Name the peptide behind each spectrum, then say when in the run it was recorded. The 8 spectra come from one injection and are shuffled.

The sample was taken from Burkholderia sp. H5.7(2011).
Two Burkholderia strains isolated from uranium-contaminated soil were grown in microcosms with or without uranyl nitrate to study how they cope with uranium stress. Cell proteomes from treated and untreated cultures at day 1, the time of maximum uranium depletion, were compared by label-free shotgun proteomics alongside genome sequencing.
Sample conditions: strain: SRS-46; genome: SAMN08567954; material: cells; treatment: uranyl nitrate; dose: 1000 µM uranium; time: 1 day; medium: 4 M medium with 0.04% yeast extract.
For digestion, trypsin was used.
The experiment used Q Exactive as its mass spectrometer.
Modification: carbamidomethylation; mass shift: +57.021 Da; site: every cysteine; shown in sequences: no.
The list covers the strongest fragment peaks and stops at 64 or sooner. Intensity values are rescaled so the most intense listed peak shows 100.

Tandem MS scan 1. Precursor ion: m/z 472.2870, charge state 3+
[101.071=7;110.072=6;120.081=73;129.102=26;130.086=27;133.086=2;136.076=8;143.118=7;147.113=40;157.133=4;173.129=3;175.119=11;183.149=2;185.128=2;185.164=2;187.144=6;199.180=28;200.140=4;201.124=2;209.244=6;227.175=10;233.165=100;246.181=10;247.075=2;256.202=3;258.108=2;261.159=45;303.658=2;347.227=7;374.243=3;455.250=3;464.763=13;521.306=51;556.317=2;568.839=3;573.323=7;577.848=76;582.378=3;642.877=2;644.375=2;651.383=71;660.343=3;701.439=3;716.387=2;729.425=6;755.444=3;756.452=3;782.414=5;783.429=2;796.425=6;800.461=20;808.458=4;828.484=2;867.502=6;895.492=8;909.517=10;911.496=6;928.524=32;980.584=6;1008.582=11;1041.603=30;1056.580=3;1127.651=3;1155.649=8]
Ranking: {"IFILQARPETVK": 0.99}
Fragment annotation: a2 233.165, y10^2 577.848, imm F 120.081, y11^2 651.383, y9^2 521.306, b2 261.159, y1 147.113, y8 928.524, y9 1041.603, int(IL-28) 199.180, y1-17 130.086, y1-18 129.102, y7 800.461, y8^2 464.763, y2 246.181, int(IL) 227.175, y3 347.227, y5 573.323, imm Q 101.071, y8-17 911.496, y6 729.425, b3 374.243, int(TV-28) 173.129, y10-18^2 568.839, y7-17 783.429, int(TV) 201.124
Eluted at 36.2 min

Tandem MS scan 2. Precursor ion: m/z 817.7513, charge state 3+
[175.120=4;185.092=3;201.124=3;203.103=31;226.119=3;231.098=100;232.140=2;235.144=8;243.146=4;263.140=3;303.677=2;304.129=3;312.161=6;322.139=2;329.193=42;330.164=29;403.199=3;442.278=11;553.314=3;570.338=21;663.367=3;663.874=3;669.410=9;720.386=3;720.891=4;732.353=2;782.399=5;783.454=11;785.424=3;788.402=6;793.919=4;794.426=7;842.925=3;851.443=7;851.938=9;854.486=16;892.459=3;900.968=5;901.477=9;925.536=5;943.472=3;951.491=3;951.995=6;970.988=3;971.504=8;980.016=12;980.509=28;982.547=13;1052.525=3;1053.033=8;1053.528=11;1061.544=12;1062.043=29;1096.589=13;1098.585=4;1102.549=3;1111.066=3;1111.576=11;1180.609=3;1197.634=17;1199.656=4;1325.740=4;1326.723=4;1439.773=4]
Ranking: {"TEVYGTVDFNKTNGAANVQLPGR": 0.99}
Fragment annotation: b2 231.098, y3 329.193, a2 203.103, b3 330.164, b20^2 1062.043, y5 570.338, y12 1197.634, y8 854.486, y10 982.547, y11 1096.589, y19^2 980.016, y20^2 1061.544, y4 442.278, b20-17^2 1053.528, y7 783.454, y6 669.410, y16^2+i 851.938, y17^2+i 901.477, int(VY-28) 235.144, b20-18^2 1053.033, y19-17^2 971.504, y16^2 851.443, y15^2+i 794.426, b3-18 312.161, y18^2+i 951.995, y9 925.536, y17^2 900.968, y15^2 793.919, y13 1325.740, y14 1439.773, y14^2+i 720.891, y1 175.120, int(NK) 243.146, y17-17^2 892.459, y21^2 1111.066, y12-17 1180.609, y18^2 951.491, y20-18^2 1052.525, int(YGT-18) 304.129, y14^2 720.386, y13^2+i 663.874, y15-17^2 785.424, y16-17^2 842.925, y5-17 553.314, int(VY) 263.140, y21-17^2 1102.549, int(TV) 201.124, y19-18^2 970.988, y13^2 663.367, int(YGT) 322.139, y2 232.140, b7-18 732.353
Eluted at 38.5 min

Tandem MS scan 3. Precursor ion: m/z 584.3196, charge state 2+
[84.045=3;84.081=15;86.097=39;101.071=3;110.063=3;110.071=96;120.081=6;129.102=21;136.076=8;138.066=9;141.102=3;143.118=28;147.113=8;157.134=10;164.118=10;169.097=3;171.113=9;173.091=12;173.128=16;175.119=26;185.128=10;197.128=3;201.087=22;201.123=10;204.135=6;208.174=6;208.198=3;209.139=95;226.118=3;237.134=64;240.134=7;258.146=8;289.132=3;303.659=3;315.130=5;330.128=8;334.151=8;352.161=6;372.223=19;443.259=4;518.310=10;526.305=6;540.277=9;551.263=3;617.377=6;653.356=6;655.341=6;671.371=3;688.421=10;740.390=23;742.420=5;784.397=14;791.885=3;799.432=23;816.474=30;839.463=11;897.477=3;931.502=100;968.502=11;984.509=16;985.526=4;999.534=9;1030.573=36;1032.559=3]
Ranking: {"HVDQAVLVMR": 0.99}
Fragment annotation: y8 931.502, imm H 110.071, a2 209.139, b2 237.134, imm L/I 86.097, y9 1030.573, y7 816.474, int(AV-28) 143.118, y1 175.119, y6 688.421, y4 518.310, int(AV) 171.113, b3-18 334.151, y5 617.377, b3 352.161, int(DQA) 315.130, imm Q 101.071, b5 551.263, y2-17 289.132, imm Q-17 84.045
Eluted at 30.4 min

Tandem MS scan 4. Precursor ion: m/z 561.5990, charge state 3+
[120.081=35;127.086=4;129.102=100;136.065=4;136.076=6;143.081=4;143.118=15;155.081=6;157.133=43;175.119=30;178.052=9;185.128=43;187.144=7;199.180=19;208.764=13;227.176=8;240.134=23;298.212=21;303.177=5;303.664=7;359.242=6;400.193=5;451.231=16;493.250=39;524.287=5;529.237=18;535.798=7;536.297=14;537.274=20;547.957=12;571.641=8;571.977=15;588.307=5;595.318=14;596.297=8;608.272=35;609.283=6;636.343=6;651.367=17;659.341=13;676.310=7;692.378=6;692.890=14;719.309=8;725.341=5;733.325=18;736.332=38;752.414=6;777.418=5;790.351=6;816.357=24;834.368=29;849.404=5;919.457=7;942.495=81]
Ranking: {"RQDEFGTLQDGFNR": 0.99}
Fragment annotation: y4 493.250, y6 736.332, imm F 120.081, y5 608.272, y1 175.119, b7 834.368, b7-18 816.357, b6 733.325, b4 529.237, y6-17 719.309, b5 676.310, b3 400.193
Looks chimeric with: ALIIAEKPSVANDIAR, 3+, precursor 560.99. Ions: b2 185.128, b3 298.212, y3 359.242, y5 588.307, y6 659.341, y9 942.495
Eluted at 37.9 min

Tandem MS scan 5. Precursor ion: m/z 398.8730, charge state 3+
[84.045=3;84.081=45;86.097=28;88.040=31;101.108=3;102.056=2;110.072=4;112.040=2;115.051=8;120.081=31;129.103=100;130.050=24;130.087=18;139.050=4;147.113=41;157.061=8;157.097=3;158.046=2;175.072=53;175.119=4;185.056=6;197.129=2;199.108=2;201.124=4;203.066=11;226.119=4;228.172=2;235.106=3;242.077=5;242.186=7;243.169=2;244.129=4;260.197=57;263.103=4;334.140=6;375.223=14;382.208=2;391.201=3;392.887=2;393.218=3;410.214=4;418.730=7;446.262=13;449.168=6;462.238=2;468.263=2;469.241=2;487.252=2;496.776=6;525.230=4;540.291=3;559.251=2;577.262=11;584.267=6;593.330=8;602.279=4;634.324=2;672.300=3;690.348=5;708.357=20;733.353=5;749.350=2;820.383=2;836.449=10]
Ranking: {"DSGVKDFADLK": 0.99}
Fragment annotation: y1-18 129.103, y2 260.197, a2 175.072, imm K-17 84.081, y1 147.113, imm F 120.081, a1 88.040, imm L/I 86.097, y6 708.357, y1-17 130.087, y3 375.223, y4 446.262, b2 203.066, y7 836.449, y5 593.330, y2-18 242.186, y7^2 418.730, int(DFAD) 449.168, b2-18 185.056, int(DFA) 334.140, y9^2 496.776, b6-18 584.267, y6-18 690.348, b3-18 242.077, b5^2 244.129, int(DF) 263.103, y7-17^2 410.214, b6 602.279, int(DF-28) 235.106, y10^2 540.291, int(KDF) 391.201, int(GV) 157.097, imm K 101.108, b8 820.383, int(VK) 228.172, b5 487.252, b7 749.350, b5-18 469.241, int(KDFA) 462.238, y8^2 468.263, y2-17 243.169
Eluted at 31.6 min

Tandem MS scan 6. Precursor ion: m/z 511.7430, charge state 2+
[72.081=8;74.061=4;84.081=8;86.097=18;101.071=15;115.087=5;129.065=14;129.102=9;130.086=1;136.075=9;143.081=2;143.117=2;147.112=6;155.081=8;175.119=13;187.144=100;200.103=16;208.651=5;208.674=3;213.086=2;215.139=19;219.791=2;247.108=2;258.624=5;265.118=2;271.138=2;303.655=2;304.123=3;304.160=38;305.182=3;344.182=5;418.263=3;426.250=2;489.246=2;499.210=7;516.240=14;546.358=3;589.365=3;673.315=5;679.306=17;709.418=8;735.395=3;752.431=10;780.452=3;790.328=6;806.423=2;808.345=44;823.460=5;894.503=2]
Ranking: {"TIEYPDER": 0.99}
Fragment annotation: a2 187.144, y6 808.345, y2 304.160, b2 215.139, imm L/I 86.097, y5 679.306, y4 516.240, y1 175.119, imm Y 136.075, y4-17 499.210, y6-18 790.328, y4^2 258.624, b3 344.182, a1 74.061, int(PD) 213.086
Eluted at 26.9 min

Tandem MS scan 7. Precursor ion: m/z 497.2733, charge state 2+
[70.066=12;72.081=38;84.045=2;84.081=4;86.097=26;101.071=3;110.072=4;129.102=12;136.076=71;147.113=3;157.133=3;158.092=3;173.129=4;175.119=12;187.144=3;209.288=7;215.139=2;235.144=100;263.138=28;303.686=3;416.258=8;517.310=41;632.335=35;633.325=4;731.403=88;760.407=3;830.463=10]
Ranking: {"YVVDTGLAR": 0.99}
Fragment annotation: a2 235.144, y7 731.403, imm Y 136.076, y5 517.310, imm V 72.081, y6 632.335, b2 263.138, imm L/I 86.097, y1 175.119, y8 830.463, y4 416.258, y1-17 158.092
Eluted at 31.6 min

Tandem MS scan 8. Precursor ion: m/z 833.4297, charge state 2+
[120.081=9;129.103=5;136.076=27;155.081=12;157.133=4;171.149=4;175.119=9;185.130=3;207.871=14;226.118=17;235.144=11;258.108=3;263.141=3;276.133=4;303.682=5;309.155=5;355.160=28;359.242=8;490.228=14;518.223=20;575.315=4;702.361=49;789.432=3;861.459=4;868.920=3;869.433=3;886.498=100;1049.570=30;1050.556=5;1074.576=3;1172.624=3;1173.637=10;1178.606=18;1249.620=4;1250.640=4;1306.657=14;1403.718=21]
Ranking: {"VYPGAEYPTLTDAIR": 0.99}
Fragment annotation: y8 886.498, y13^2 702.361, y9 1049.570, int(PGAE) 355.160, imm Y 136.076, y13 1403.718, int(PGAEY) 518.223, y10 1178.606, int(PGA) 226.118, y12 1306.657, int(PG) 155.081, a2 235.144, y1 175.119, y3 359.242, int(AI-28) 157.133, y11 1249.620, y5 575.315, y7 789.432, int(GAE) 258.108, int(AI) 185.130, b2 263.141
Eluted at 42.7 min